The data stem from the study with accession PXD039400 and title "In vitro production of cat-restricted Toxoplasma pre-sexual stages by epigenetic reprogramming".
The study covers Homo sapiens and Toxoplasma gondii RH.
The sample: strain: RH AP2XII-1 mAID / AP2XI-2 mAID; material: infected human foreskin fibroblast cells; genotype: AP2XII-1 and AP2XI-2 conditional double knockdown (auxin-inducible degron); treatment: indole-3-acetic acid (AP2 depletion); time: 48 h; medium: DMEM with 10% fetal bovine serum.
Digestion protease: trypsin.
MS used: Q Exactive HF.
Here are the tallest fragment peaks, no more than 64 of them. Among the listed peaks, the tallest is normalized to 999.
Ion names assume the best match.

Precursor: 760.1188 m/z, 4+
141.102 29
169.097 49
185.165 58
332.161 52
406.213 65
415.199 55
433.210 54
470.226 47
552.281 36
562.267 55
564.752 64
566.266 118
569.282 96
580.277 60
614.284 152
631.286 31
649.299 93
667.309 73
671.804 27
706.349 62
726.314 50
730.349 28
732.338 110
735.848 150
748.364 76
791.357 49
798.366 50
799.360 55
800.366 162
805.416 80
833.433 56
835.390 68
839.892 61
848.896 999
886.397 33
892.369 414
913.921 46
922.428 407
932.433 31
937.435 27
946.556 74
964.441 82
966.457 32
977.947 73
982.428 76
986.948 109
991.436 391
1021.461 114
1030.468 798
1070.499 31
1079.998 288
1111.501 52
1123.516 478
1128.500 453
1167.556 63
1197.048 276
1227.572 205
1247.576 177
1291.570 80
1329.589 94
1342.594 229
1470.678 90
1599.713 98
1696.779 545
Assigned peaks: int(PA-CO) = 141.102 | int(PA) = 169.097 | a_2 = 185.165 | int(PAY) = 332.161 | y_3 = 406.213 | int(PAYT) = 433.210 | int(PEKD) = 470.226 | y_8++ = 564.752 | y_13+++ = 566.266 | y_4 = 569.282 | int(PAYTF) = 580.277 | y_9++ = 614.284 | int(PAYTFS) = 667.309 | y_10++ = 671.804 | int(PEKDVH) = 706.349 | y_5 = 732.338 | y_11++ = 735.848 | y_12-H2O++ = 791.357 | y_19+++ = 798.366 | y_12++ = 800.366 | y_13-H2O++ = 839.892 | y_13++ = 848.896 | y_21+++ = 886.397 | y_6 = 892.369 | y_14-NH3++ = 913.921 | y_14++ = 922.428 | b_24+++ = 964.441 | y_15-H2O++ = 977.947 | y_15++ = 986.948 | y_7 = 991.436 | y_16-H2O++ = 1021.461 | y_16++ = 1030.468 | y_17++ = 1079.998 | y_18++ = 1123.516 | y_8 = 1128.500 | y_19++ = 1197.048 | y_9 = 1227.572 | y_20++ = 1247.576 | y_10 = 1342.594 | y_11 = 1470.678 | y_12 = 1599.713 | y_13 = 1696.779
Likeliest peptide: VLPAYTFSVSEFPEKDVHVC(cam)YYC(cam)VK, probability 99%
Precursor error: +2.0 ppm
Precursor neutral mass: 3036.446 Da